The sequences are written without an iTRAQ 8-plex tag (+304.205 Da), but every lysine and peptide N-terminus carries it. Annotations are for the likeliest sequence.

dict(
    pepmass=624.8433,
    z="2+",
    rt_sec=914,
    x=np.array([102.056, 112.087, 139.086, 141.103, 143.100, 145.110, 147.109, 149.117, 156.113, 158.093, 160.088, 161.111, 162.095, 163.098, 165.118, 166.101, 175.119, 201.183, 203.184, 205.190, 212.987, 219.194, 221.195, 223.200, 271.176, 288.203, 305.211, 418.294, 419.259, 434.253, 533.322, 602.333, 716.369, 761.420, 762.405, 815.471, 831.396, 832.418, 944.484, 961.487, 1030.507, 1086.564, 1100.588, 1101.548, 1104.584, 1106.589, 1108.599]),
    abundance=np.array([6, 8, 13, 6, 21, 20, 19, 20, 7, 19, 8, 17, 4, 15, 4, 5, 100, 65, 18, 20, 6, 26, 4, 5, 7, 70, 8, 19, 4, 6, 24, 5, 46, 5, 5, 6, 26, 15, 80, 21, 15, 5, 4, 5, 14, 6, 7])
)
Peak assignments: [(175.119, "y1+ +R"), (288.203, "y2+ +L"), (602.333, "y5+ +NAE"), (716.369, "y6+ +N"), (831.396, "y7+ +D"), (418.294, "b1+ +L"), (533.322, "b2+ +D"), (961.487, "b6+"), (158.093, "y1-NH3+"), (271.176, "y2-NH3+"), (102.056, "immonium E"), (112.087, "immonium R-NH3"), (305.211, "intact tag")]
First choice: LDNNAELR (prob. 99%)
Mass error: -4.5 ppm; Explained intensity: 43%; Bonds covered: 5 of 7; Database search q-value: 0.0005; Protein: Isocitrate dehydrogenase [NADP] (A0A3Q1FSA6); Taxon: Acanthochromis polyacanthus; Observed mass: 1247.672 Da

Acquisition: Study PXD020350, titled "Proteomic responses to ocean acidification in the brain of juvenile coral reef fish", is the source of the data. The sample was obtained from Acanthochromis polyacanthus. Sample conditions: material: whole brain; time: juvenile, 5 weeks old; extract: protein, tryptic peptides, SCX fractionated; mixed channels: control and elevated CO2 (short-term, long-term, inter-generational) for sensitive and tolerant parental phenotypes. Proteolysis: trypsin. Mass spectrometer used: Q Exactive HF.